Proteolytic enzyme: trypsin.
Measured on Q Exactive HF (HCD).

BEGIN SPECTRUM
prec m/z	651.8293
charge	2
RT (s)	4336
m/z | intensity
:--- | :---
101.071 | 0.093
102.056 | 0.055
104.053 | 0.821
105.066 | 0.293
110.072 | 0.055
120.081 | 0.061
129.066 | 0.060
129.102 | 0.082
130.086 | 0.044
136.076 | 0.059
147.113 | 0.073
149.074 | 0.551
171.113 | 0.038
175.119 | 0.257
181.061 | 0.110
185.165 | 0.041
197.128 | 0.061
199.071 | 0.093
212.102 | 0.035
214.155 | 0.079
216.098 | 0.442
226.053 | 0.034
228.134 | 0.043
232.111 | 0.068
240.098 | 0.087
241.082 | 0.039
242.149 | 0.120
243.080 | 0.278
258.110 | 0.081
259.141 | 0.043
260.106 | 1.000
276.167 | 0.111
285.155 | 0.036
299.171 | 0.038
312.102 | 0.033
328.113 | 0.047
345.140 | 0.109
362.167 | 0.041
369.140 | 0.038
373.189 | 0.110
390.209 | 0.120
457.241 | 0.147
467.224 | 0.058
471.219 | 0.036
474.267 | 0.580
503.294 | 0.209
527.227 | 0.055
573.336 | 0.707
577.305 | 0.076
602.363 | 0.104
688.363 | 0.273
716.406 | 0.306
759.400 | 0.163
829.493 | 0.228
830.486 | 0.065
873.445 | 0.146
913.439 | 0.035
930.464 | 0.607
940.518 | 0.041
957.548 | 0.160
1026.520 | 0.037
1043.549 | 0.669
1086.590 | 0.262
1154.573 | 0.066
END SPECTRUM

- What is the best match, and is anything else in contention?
  MQLGNADVPTTR, 0.99

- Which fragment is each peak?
  101.071 -> Q immonium | 104.053 -> M immonium | 171.113 -> int(LG) | 175.119 -> y1 | 197.128 -> int(VP) | 214.155 -> int(QL-CO) | 232.111 -> a2 | 242.149 -> int(QL) | 243.080 -> b2-NH3 | 259.141 -> y2-NH3 | 260.106 -> b2 | 276.167 -> y2 | 285.155 -> int(LGN) | 299.171 -> int(QLG) | 373.189 -> b3 | 457.241 -> y4-NH3 | 474.267 -> y4 | 527.227 -> b5-NH3 | 573.336 -> y5 | 577.305 -> y11-H2O^2+ | 688.363 -> y6 | 759.400 -> y7 | 873.445 -> y8 | 913.439 -> y9-NH3 | 930.464 -> y9 | 1026.520 -> y10-NH3 | 1043.549 -> y10 | 1154.573 -> y11-NH3

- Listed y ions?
  y1, y2, y4, y5, y6, y7, y8, y9 and y10.

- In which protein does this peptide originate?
  Complex I-B14.7 (nduf-11, Q17512, Caenorhabditis elegans), residues 315 to 326.